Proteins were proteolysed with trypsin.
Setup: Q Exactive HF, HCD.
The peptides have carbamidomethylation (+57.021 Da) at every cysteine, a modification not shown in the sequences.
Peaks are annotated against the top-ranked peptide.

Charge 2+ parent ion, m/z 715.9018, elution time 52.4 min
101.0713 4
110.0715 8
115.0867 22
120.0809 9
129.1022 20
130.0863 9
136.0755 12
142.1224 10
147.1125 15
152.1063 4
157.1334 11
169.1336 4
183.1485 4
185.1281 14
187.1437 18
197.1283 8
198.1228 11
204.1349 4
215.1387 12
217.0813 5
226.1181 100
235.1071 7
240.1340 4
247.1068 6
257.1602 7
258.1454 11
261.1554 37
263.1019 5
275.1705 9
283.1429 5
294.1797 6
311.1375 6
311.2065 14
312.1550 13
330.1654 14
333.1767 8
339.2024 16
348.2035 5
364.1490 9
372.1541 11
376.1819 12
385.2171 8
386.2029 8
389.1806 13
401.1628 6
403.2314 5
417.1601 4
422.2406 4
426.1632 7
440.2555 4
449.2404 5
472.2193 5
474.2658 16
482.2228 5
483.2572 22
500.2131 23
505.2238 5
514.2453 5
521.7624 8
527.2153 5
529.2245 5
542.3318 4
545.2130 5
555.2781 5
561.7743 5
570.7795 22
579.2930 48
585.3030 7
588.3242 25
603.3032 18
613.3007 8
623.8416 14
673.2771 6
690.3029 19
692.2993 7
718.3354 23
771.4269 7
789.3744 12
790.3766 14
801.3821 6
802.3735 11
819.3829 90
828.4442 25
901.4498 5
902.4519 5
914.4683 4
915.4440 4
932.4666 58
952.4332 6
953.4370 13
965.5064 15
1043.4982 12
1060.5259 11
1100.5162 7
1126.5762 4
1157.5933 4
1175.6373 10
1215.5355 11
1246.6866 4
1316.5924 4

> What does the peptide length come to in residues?
14 residues.

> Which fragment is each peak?
147.1125 = y1 +K, 333.1767 = y3 +GE, 771.4269 = y7, 828.4442 = y8 +G, 965.5064 = y9 +H, 483.2572 = y9^2, 1175.6373 = y11 +PL, 588.3242 = y11^2, 1246.6866 = y12 +A, 623.8416 = y12^2, 185.1281 = b2 +AI, 129.1022 = y1-H2O, 130.0863 = y1-NH3, 258.1454 = y2-H2O, 157.1334 = a2, 110.0715 = imm(H)

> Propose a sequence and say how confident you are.
AIAPLHGPVLEGEK - confident, 99%

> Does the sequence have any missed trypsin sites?
Missed cleavages: none.

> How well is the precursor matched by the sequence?
The calculated value is m/z 715.9037, and the resulting error is -2.7 ppm.